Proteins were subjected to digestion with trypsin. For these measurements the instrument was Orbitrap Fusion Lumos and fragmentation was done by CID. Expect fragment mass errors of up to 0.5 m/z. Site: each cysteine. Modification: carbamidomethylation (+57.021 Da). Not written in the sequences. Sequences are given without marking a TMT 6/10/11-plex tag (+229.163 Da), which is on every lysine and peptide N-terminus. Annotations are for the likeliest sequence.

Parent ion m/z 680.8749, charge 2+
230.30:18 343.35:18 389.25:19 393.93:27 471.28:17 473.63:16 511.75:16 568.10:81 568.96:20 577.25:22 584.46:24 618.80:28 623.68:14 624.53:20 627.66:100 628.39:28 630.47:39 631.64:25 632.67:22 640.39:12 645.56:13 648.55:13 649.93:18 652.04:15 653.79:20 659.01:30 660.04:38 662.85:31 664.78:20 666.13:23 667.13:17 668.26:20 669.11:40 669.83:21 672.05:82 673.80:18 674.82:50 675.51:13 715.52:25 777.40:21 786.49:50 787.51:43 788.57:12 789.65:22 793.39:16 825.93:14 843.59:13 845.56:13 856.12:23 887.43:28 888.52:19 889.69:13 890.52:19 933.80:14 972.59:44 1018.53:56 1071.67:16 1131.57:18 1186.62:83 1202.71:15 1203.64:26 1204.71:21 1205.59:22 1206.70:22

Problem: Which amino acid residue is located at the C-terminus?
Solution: Arginine (R)

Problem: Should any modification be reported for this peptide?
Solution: No, nothing to report.

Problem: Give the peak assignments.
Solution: y3 389.25 | y6 777.40 | y7 890.52 | y8 1018.53 | b1 343.35 | b2 471.28 | b3 584.46 | b4 715.52 | b5 843.59 | b6 972.59 | b7 1071.67 | b8 1186.62 | y5-H2O 628.39 | p-H2O^2+ 672.05

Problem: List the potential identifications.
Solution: IQLMQEVDR (confidence 0.99)

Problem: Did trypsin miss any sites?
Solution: None.